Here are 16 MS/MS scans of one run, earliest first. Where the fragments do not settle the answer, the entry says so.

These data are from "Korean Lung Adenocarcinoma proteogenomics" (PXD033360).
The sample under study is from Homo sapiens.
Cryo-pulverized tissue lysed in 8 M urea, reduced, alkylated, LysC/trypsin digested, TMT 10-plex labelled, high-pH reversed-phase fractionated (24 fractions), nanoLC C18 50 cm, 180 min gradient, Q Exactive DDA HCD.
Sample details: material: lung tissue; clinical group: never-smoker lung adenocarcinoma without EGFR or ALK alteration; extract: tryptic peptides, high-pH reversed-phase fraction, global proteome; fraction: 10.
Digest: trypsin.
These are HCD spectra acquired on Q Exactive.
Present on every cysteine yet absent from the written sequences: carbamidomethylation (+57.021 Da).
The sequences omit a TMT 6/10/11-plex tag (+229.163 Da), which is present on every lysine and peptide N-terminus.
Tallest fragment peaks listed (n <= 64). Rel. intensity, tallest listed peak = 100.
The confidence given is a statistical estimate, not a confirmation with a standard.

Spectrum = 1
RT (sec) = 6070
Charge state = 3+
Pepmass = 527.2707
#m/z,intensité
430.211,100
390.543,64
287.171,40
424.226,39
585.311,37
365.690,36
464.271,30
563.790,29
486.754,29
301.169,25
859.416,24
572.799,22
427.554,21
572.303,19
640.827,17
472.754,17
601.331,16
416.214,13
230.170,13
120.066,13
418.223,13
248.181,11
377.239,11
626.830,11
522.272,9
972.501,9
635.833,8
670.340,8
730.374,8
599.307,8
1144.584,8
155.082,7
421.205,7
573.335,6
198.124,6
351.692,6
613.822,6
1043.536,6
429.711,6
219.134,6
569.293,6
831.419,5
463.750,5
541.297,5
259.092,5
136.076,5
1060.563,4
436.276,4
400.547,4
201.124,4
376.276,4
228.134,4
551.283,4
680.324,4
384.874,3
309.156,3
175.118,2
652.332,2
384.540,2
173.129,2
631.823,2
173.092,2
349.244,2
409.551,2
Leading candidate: SFHEEM[Oxidation]LERR selected as M+1
Posterior probability: 0.90
Elemental formula: C64[13C]4H108N19[15N]O21S; Monoisotopic mass: 1577.7823 Da; Neutral mass: 1578.790 Da (M+1 peak)
Assigned peaks:
  175.12 y1
  464.27 b2
  601.33 b3
  301.17 b3^2
  730.37 b4
  365.69 b4^2
  859.42 b5
  430.21 b5^2
  351.69 y5-H2O^2
  831.42 y6-H2O
  416.21 y6-H2O^2
  421.21 b5-H2O^2
  436.28 a2
  230.17 tag ion

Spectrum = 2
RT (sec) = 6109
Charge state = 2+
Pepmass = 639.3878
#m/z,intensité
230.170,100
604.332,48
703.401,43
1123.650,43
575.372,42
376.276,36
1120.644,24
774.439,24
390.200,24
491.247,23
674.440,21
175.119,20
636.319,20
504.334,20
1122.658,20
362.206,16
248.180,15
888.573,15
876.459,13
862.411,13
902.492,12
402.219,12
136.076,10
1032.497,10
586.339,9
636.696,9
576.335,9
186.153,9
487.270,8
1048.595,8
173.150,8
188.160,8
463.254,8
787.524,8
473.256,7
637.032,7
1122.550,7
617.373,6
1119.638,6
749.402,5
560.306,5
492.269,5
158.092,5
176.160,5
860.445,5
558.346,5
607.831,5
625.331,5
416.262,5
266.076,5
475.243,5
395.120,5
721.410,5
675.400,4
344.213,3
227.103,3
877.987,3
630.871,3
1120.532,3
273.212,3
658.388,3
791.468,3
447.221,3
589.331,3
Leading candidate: CTLVAQK
Posterior probability: 0.99
Elemental formula: C50[13C]8H102N12[15N]2O15S; Monoisotopic mass: 1276.7579 Da; Neutral mass: 1276.761 Da; Peptide ends: one end was not made by the enzyme
Assigned peaks:
  376.28 y1
  504.33 y2
  575.37 y3
  674.44 y4
  787.52 y5
  888.57 y6
  390.20 b1
  491.25 b2
  604.33 b3
  703.40 b4
  774.44 b5
  902.49 b6
  558.35 y3-NH3
  362.21 a1
  463.25 a2
  576.34 a3
  630.87 parent-NH3^2
  230.17 tag ion

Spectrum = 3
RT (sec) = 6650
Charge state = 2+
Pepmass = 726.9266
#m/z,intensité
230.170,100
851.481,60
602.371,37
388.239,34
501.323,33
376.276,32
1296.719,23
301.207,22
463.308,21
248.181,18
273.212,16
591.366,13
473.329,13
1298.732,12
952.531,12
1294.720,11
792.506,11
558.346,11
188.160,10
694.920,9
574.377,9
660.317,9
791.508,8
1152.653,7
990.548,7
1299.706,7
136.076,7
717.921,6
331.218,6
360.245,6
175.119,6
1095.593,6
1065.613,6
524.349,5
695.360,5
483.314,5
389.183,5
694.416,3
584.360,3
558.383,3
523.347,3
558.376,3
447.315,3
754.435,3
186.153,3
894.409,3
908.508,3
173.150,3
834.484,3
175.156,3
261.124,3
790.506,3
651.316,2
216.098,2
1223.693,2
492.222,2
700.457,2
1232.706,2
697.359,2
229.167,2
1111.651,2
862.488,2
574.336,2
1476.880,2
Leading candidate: ASLTPYQSK
Posterior probability: 0.99
Elemental formula: C60[13C]8H111N13[15N]2O19; Monoisotopic mass: 1451.8390 Da; Neutral mass: 1451.839 Da; Peptide ends: one end was not made by the enzyme
Assigned peaks:
  376.28 y1
  463.31 y2
  591.37 y3
  754.44 y4
  851.48 y5
  952.53 y6
  1065.61 y7
  1152.65 y8
  301.21 b1
  388.24 b2
  501.32 b3
  602.37 b4
  862.49 b6
  990.55 b7
  574.34 y3-NH3
  483.31 b3-H2O
  584.36 b4-H2O
  273.21 a1
  360.25 a2
  473.33 a3
  574.38 a4
  717.92 parent-H2O^2
  216.10 QS internal
  261.12 PY internal
  389.18 PYQ internal
  136.08 imm Y
  230.17 tag ion

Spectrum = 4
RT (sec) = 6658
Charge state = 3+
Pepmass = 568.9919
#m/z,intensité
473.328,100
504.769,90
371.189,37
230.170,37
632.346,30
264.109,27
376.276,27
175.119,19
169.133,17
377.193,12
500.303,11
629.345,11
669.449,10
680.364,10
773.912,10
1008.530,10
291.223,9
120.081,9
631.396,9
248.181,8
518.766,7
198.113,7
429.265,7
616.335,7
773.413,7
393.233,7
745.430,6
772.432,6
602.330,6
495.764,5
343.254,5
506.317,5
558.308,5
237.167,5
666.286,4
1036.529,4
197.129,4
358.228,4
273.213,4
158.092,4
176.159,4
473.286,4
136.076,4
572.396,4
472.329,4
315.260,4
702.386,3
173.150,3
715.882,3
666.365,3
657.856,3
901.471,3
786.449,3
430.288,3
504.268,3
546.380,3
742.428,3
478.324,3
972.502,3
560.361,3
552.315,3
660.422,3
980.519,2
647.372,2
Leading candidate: QAAFREGLEQAVR selected as M+1
Posterior probability: 0.90
Elemental formula: C71[13C]4H123N22[15N]O22; Monoisotopic mass: 1702.9318 Da; Neutral mass: 1703.954 Da (M+1 peak)
Assigned peaks:
  175.12 y1
  473.29 y4
  602.33 y5
  772.43 y7
  901.47 y8
  358.23 b1
  429.27 b2
  500.30 b3
  647.37 b4
  616.34 b9^2
  680.36 b10^2
  715.88 b11^2
  158.09 y1-NH3
  786.45 b5-NH3
  393.23 b5-H2O^2
  972.50 b7-NH3
  120.08 imm F
  230.17 tag ion

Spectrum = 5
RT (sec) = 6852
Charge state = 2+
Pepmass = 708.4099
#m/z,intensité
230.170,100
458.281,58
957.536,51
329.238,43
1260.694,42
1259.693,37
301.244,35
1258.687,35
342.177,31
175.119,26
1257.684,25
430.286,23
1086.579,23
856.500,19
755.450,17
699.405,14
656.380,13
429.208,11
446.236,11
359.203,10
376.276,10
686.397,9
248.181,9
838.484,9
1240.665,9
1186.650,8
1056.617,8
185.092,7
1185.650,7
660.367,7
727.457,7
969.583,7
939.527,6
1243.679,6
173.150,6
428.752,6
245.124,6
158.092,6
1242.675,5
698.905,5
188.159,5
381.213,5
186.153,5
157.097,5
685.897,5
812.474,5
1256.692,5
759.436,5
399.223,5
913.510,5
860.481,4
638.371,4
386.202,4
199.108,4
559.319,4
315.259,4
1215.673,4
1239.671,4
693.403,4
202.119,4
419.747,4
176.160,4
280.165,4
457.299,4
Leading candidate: VEPTVTISPSR selected as M+1
Posterior probability: 0.99
Elemental formula: C59[13C]4H108N15[15N]O20; Monoisotopic mass: 1413.8030 Da; Neutral mass: 1414.805 Da (M+1 peak)
Assigned peaks:
  175.12 y1
  359.20 y3
  446.24 y4
  559.32 y5
  280.17 y5^2
  660.37 y6
  759.44 y7
  860.48 y8
  957.54 y9
  1086.58 y10
  329.24 b1
  458.28 b2
  656.38 b4
  755.45 b5
  856.50 b6
  969.58 b7
  1056.62 b8
  158.09 y1-NH3
  245.12 y2-NH3
  342.18 y3-NH3
  429.21 y4-NH3
  939.53 y9-H2O
  638.37 b4-H2O
  838.48 b6-H2O
  301.24 a1
  430.29 a2
  727.46 a5
  698.91 parent-H2O^2
  157.10 SP-CO internal
  185.09 SP internal
  199.11 PT internal
  399.22 PTVT internal
  230.17 tag ion
  699.41 parent-H2O^2 13C

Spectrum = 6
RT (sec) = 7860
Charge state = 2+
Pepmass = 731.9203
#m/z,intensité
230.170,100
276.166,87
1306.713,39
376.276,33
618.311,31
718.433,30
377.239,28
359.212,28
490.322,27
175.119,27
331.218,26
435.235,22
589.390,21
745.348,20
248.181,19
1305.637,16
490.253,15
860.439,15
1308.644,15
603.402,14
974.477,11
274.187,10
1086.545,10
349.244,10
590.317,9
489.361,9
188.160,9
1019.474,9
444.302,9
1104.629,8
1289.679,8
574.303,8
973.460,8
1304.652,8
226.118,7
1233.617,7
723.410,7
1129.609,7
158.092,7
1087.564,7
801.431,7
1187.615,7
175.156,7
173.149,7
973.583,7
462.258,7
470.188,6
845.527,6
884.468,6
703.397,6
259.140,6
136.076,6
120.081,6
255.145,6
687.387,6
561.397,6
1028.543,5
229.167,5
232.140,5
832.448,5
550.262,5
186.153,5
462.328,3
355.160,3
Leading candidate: EMQIENLK
Posterior probability: 0.98
Elemental formula: C58[13C]8H113N13[15N]2O19S; Monoisotopic mass: 1461.8267 Da; Neutral mass: 1461.826 Da; Peptide ends: one end was not made by the enzyme
Assigned peaks:
  376.28 y1
  489.36 y2
  603.40 y3
  845.53 y5
  973.58 y6
  1104.63 y7
  359.21 b1
  490.25 b2
  618.31 b3
  860.44 b5
  974.48 b6
  1087.56 b7
  331.22 a1
  462.26 a2
  590.32 a3
  832.45 a5
  723.41 parent-NH3^2
  230.17 tag ion

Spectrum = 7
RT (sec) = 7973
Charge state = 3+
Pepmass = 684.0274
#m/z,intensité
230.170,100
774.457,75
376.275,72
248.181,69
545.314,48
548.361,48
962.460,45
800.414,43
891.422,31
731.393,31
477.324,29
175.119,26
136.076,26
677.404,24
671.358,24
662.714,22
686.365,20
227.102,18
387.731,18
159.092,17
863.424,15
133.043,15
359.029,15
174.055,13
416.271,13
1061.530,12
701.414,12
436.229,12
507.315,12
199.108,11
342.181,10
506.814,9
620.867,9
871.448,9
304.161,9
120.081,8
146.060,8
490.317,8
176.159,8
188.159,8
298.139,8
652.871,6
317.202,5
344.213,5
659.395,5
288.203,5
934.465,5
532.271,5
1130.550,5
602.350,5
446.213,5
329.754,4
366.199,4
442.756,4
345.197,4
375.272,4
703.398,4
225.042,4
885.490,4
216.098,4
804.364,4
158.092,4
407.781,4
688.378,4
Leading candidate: SVQ[Deamidated]WCAVSQPEATK
Posterior probability: 0.99
Elemental formula: C84[13C]8H146N20[15N]2O28S; Monoisotopic mass: 2049.0607 Da; Neutral mass: 2049.060 Da
Assigned peaks:
  376.28 y1
  477.32 y2
  548.36 y3
  677.40 y4
  774.46 y5
  387.73 y5^2
  317.20 b1
  416.27 b2
  545.31 b3
  731.39 b4
  891.42 b5
  962.46 b6
  1061.53 b7
  659.40 y4-H2O
  885.49 y6-NH3
  442.76 y6-H2O^2
  1130.55 b8-H2O
  703.40 a4
  863.42 a5
  934.47 a6
  199.11 PE-CO internal
  216.10 SQ internal
  227.10 PE internal
  298.14 PEA internal
  133.04 imm C(cam)
  159.09 imm W
  230.17 tag ion

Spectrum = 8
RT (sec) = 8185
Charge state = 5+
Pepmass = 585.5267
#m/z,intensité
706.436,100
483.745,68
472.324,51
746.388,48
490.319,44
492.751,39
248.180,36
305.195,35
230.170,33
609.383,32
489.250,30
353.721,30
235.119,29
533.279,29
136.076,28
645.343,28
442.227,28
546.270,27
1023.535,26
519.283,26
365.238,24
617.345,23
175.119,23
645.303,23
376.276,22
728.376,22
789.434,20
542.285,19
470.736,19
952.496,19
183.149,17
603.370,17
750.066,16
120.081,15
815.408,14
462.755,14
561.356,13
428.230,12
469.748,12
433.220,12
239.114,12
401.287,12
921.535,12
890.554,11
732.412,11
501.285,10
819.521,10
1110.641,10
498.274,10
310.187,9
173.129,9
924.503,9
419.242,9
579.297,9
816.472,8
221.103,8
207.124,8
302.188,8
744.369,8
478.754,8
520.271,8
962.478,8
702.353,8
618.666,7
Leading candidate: DGAGDVAFVKHSTIFEN[Deamidated]LANK selected as M+2
Posterior probability: 0.80
Other candidates: DGAGDVAFVKHSTIFENLANK selected as M+3, probability 0.10
The extra dalton could be deamidation or an isotope peak.
Neutral mass: 2922.597 Da (M+2 peak)
Assigned peaks for the leading candidate:
  376.28 y1
  490.32 y2
  561.36 y3
  645.30 b5
  744.37 b6
  815.41 b7
  962.48 b8
  750.07 b17^3
  120.08 imm F
  230.17 tag ion

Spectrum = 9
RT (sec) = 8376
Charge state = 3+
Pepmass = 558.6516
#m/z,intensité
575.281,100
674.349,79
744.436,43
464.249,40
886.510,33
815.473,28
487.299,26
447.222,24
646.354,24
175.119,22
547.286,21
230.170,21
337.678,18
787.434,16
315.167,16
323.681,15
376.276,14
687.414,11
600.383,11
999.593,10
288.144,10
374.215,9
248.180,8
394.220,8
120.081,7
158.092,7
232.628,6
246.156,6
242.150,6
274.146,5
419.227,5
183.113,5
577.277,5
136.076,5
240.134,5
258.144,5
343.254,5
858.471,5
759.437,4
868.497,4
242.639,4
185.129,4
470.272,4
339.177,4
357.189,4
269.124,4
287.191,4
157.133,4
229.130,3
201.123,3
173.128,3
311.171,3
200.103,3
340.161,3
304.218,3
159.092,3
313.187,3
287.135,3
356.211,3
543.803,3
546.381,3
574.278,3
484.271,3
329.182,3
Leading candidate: GCQVLAAGSILQAR selected as M+1
Posterior probability: 0.99
Elemental formula: C68[13C]4H126N21[15N]O21S; Monoisotopic mass: 1671.9293 Da; Neutral mass: 1672.933 Da (M+1 peak)
Assigned peaks:
  175.12 y1
  246.16 y2
  374.22 y3
  487.30 y4
  600.38 y5
  687.41 y6
  744.44 y7
  815.47 y8
  886.51 y9
  999.59 y10
  287.19 b1
  447.22 b2
  575.28 b3
  674.35 b4
  787.43 b5
  858.47 b6
  158.09 y1-NH3
  229.13 y2-NH3
  357.19 y3-NH3
  470.27 y4-NH3
  868.50 y9-H2O
  419.23 a2
  547.29 a3
  646.35 a4
  759.44 a5
  157.13 LA-CO internal
  173.13 SI-CO internal
  183.11 SI-H2O internal
  185.13 LA internal
  200.10 QA internal
  201.12 SI internal
  240.13 GSI-H2O internal
  242.15 LQ internal
  258.14 GSI internal
  287.14 AAGS internal
  313.19 LQA internal
  329.18 AGSI internal
  230.17 tag ion

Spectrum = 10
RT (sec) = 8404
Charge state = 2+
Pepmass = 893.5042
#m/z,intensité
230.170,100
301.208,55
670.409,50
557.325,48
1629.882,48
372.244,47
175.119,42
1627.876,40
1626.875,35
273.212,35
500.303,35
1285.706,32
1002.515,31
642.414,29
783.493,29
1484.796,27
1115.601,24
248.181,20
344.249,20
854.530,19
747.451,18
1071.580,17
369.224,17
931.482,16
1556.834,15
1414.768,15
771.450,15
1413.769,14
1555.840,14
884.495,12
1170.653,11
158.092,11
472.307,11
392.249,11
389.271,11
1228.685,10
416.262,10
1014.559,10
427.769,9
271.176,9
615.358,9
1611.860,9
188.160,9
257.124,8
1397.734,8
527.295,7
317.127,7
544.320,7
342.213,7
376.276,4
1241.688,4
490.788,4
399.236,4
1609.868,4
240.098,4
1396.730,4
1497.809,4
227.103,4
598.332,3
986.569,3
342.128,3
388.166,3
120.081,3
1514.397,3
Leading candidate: AAQGLLACGVAQGALR selected as M+1
Posterior probability: 0.99
Elemental formula: C73[13C]4H134N23[15N]O22S; Monoisotopic mass: 1783.9930 Da; Neutral mass: 1784.994 Da (M+1 peak)
Assigned peaks:
  175.12 y1
  416.26 y4
  544.32 y5
  615.36 y6
  771.45 y8
  931.48 y9
  1002.52 y10
  1115.60 y11
  1228.69 y12
  1285.71 y13
  1413.77 y14
  1484.80 y15
  301.21 b1
  372.24 b2
  500.30 b3
  557.33 b4
  670.41 b5
  783.49 b6
  854.53 b7
  1014.56 b8
  1071.58 b9
  1170.65 b10
  1241.69 b11
  1497.81 b14
  158.09 y1-NH3
  271.18 y2-NH3
  342.21 y3-NH3
  399.24 y4-NH3
  527.30 y5-NH3
  598.33 y6-NH3
  1396.73 y14-NH3
  273.21 a1
  344.25 a2
  472.31 a3
  642.41 a5
  986.57 a8
  884.50 parent-NH3^2
  257.12 AQG internal
  317.13 CGV internal
  388.17 ACGV internal
  230.17 tag ion
  1397.73 y14-NH3 13C
  1414.77 y14 13C

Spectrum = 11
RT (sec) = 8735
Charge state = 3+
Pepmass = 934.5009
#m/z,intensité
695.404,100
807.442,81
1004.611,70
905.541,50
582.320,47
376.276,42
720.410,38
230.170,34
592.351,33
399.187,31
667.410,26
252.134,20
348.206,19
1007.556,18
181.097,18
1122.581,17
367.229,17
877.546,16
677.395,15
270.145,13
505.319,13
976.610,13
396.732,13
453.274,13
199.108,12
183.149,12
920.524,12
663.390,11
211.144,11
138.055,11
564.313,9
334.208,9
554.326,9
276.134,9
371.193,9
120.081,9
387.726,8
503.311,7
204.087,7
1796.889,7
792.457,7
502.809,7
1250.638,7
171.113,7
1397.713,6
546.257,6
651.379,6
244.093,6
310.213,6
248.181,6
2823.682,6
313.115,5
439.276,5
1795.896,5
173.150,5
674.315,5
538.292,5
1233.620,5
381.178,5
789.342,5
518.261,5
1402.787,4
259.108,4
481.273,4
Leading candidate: HGGTIPIVPTAEFQDSISGASEK selected as M+2
Posterior probability: 0.99
Elemental formula: C118[13C]8H201N29[15N]2O40; Monoisotopic mass: 2798.4856 Da; Neutral mass: 2800.481 Da (M+2 peak)
Assigned peaks:
  376.28 y1
  505.32 y2
  592.35 y3
  663.39 y4
  720.41 y5
  807.44 y6
  920.52 y7
  1007.56 y8
  1122.58 y9
  1250.64 y10
  1397.71 y11
  1795.90 y15
  367.23 b1
  481.27 b3
  582.32 b4
  695.40 b5
  348.21 b5^2
  792.46 b6
  396.73 b6^2
  905.54 b7
  453.27 b7^2
  1004.61 b8
  502.81 b8^2
  1402.79 b12
  1233.62 y10-NH3
  564.31 b4-H2O
  677.40 b5-H2O
  387.73 b6-H2O^2
  554.33 a4
  667.41 a5
  877.55 a7
  976.61 a8
  171.11 PT-CO internal
  181.10 PT-H2O internal
  183.15 IP-CO internal
  199.11 PT internal
  211.14 IP internal
  244.09 QD internal
  252.13 PTA-H2O internal
  270.15 PTA internal
  276.13 FQ internal
  310.21 PIV internal
  399.19 PTAE internal
  546.26 PTAEF internal
  674.32 PTAEFQ internal
  120.08 imm F
  230.17 tag ion
  503.31 b8^2 13C
  1796.89 y15 13C

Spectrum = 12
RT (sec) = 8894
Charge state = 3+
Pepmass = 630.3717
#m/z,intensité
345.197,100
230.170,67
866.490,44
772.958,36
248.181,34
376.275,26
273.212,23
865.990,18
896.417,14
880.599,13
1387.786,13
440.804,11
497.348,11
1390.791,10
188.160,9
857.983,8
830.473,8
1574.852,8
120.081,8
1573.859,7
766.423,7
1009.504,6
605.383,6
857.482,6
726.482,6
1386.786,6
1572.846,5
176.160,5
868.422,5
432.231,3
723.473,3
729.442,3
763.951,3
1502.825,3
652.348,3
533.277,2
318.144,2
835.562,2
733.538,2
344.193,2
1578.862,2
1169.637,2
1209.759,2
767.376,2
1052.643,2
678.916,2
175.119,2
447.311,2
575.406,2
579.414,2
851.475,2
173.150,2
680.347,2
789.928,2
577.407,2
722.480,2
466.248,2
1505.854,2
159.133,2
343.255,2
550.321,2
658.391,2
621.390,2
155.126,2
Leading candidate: N[Deamidated]STFSEIFKK
Posterior probability: 0.99
Elemental formula: C79[13C]12H144N15[15N]3O24; Monoisotopic mass: 1888.0915 Da; Neutral mass: 1888.093 Da
Assigned peaks:
  376.28 y1
  733.54 y2
  880.60 y3
  440.80 y3^2
  497.35 y4^2
  1209.76 y6
  605.38 y6^2
  678.92 y7^2
  729.44 y8^2
  772.96 y9^2
  345.20 b1
  432.23 b2
  533.28 b3
  680.35 b4
  767.38 b5
  896.42 b6
  1009.50 b7
  763.95 y9-H2O^2
  652.35 a4
  868.42 a6
  120.08 imm F
  230.17 tag ion

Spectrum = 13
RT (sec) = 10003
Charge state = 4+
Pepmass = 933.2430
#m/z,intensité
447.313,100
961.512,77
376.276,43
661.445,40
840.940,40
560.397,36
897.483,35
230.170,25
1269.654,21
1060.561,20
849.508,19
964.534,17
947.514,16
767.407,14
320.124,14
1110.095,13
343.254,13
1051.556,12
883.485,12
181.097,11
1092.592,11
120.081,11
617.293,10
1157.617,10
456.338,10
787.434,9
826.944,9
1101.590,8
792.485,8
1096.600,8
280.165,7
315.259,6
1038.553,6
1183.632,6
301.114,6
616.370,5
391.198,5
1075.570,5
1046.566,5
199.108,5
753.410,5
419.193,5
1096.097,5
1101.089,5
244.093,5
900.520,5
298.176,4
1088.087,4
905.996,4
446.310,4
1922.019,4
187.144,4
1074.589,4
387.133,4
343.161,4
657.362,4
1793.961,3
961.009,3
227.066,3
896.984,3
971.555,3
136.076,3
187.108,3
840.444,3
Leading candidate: LLCGGGIAADRGYFIQPTVFGDVQDGMTIAK selected as M+1
Posterior probability: 0.99
Elemental formula: C161[13C]8H268N40[15N]2O48S2; Monoisotopic mass: 3727.9472 Da; Neutral mass: 3728.943 Da (M+1 peak)
Assigned peaks:
  376.28 y1
  447.31 y2
  560.40 y3
  661.45 y4
  792.49 y5
  849.51 y6
  964.53 y7
  1092.59 y8
  343.25 b1
  456.34 b2
  616.37 b3
  787.43 b6
  900.52 b7
  971.56 b8
  1157.62 b10
  657.36 b11^2
  767.41 b13^2
  840.94 b14^2
  1793.96 b15
  897.48 b15^2
  1922.02 b16
  961.51 b16^2
  1060.56 b18^2
  1110.10 b19^2
  1183.63 b20^2
  1269.65 b22^2
  947.51 y7-NH3
  1074.59 y8-H2O
  1075.57 y8-NH3
  1051.56 b18-H2O^2
  1101.09 b19-H2O^2
  1101.59 b19-NH3^2
  315.26 a1
  181.10 PT-H2O internal
  199.11 PT internal
  244.09 QD internal
  280.17 PTV-H2O internal
  298.18 PTV internal
  301.11 QDG internal
  320.12 FGD internal
  343.16 DVQ internal
  419.19 VFGD internal
  617.29 PTVFGD internal
  120.08 imm F
  136.08 imm Y
  230.17 tag ion

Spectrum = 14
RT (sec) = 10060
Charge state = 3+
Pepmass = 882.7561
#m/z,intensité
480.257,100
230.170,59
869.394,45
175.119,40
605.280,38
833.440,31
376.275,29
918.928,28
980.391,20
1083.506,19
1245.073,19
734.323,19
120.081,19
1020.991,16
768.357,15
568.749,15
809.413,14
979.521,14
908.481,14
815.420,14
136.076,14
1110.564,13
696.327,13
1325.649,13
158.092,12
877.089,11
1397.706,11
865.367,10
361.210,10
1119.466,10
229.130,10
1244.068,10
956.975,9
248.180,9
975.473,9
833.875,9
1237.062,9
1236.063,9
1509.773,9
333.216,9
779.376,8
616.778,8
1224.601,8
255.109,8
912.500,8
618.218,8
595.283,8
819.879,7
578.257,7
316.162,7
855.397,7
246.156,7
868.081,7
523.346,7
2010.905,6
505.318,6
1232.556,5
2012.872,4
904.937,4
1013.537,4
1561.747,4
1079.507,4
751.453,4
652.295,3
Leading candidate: MEDEMDRLATNMAVITDFSAR selected as M+1
Posterior probability: 0.99
Elemental formula: C107[13C]4H182N29[15N]O38S3; Monoisotopic mass: 2644.2498 Da; Neutral mass: 2645.246 Da (M+1 peak)
Assigned peaks:
  175.12 y1
  246.16 y2
  480.26 y4
  595.28 y5
  696.33 y6
  809.41 y7
  908.48 y8
  979.52 y9
  1110.56 y10
  1224.60 y11
  1325.65 y12
  1509.77 y14
  833.44 y15^2
  1020.99 y18^2
  361.21 b1
  605.28 b3
  734.32 b4
  865.37 b5
  980.39 b6
  568.75 b7^2
  768.36 b11^2
  833.88 b12^2
  869.39 b13^2
  918.93 b14^2
  975.47 b15^2
  1083.51 b17^2
  158.09 y1-NH3
  229.13 y2-NH3
  316.16 y3-NH3
  578.26 y5-NH3
  1119.47 b7-NH3
  1232.56 b8-NH3
  616.78 b8-NH3^2
  652.30 b9-NH3^2
  333.22 a1
  120.08 imm F
  230.17 tag ion

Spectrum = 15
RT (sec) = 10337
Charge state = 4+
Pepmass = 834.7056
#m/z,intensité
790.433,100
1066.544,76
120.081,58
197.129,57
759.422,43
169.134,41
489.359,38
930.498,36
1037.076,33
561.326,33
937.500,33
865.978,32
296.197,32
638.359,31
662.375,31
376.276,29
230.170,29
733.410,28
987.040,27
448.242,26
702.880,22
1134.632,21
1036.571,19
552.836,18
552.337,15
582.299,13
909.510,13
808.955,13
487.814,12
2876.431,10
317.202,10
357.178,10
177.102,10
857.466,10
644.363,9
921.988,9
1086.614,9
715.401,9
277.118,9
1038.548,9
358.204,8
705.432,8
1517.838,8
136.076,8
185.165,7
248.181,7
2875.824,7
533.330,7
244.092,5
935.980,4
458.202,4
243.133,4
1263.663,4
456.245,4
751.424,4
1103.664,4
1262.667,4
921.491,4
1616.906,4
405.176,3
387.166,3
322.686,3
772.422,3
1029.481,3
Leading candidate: SMITAGFEPVVIENVLEGDELRTDLK selected as M+2
Posterior probability: 0.99
Elemental formula: C142[13C]8H247N33[15N]2O47S; Monoisotopic mass: 3332.7943 Da; Neutral mass: 3334.793 Da (M+2 peak)
Assigned peaks:
  376.28 y1
  489.36 y2
  705.43 y4
  487.81 y6^2
  1103.66 y7
  552.34 y7^2
  638.36 y9^2
  702.88 y10^2
  1517.84 y11
  759.42 y11^2
  1616.91 y12
  808.96 y12^2
  865.98 y13^2
  930.50 y14^2
  987.04 y15^2
  1036.57 y16^2
  1134.63 y18^2
  317.20 b1
  448.24 b2
  561.33 b3
  662.38 b4
  733.41 b5
  790.43 b6
  937.50 b7
  1066.54 b8
  1262.67 b10
  857.47 y13-NH3^2
  921.49 y14-H2O^2
  921.99 y14-NH3^2
  644.36 b4-H2O
  715.40 b5-H2O
  772.42 b6-H2O
  533.33 a3
  909.51 a7
  1038.55 a8
  169.13 PV-CO internal
  197.13 PV internal
  243.13 IE internal
  244.09 EN internal
  277.12 FE internal
  296.20 PVV internal
  357.18 IEN internal
  405.18 AGFE internal
  456.25 VIEN internal
  120.08 imm F
  230.17 tag ion
  552.84 y7^2 13C
  1037.08 y16^2 13C
  1263.66 b10 13C

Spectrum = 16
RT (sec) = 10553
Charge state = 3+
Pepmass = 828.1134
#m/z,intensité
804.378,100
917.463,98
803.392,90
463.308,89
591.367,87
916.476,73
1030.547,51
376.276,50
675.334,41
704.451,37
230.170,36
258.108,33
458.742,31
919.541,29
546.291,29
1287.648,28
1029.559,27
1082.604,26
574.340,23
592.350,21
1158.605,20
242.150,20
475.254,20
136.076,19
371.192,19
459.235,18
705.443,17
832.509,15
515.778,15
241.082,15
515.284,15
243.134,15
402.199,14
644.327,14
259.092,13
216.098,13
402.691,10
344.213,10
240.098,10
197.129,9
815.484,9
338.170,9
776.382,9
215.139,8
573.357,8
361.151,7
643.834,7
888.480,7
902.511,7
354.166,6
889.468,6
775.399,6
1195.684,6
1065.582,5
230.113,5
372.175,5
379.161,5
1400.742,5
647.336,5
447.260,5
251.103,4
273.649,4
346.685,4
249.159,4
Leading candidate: NMAEQIIQ[Deamidated]EIYSQIQSK
Posterior probability: 0.65
Other candidates: NMAEQ[Deamidated]IIQEIYSQIQSK, probability 0.30
Same sequence; the site is what is uncertain.
Neutral mass: 2481.318 Da
Assigned peaks for the leading candidate:
  376.28 y1
  463.31 y2
  591.37 y3
  704.45 y4
  832.51 y5
  919.54 y6
  1082.60 y7
  1195.68 y8
  344.21 b1
  475.25 b2
  546.29 b3
  675.33 b4
  803.39 b5
  916.48 b6
  1029.56 b7
  1158.61 b8
  1287.65 b9
  1400.74 b10
  573.36 y3-H2O
  574.34 y3-NH3
  815.48 y5-NH3
  902.51 y6-NH3
  1065.58 y7-NH3
  447.26 a2
  647.34 a4
  775.40 a5
  888.48 a6
  215.14 IQ[Deamidated]-CO internal
  216.10 SQ internal
  230.11 EQ-CO internal
  240.10 EQ-H2O internal
  241.08 Q[Deamidated]E-H2O internal
  242.15 QI internal
  243.13 IQ[Deamidated] internal
  251.10 YS internal
  258.11 EQ internal
  259.09 Q[Deamidated]E internal
  354.17 IQ[Deamidated]E-H2O internal
  361.15 YSQ-H2O internal
  371.19 EQI internal
  372.18 IQ[Deamidated]E internal
  379.16 YSQ internal
  136.08 imm Y
  230.17 tag ion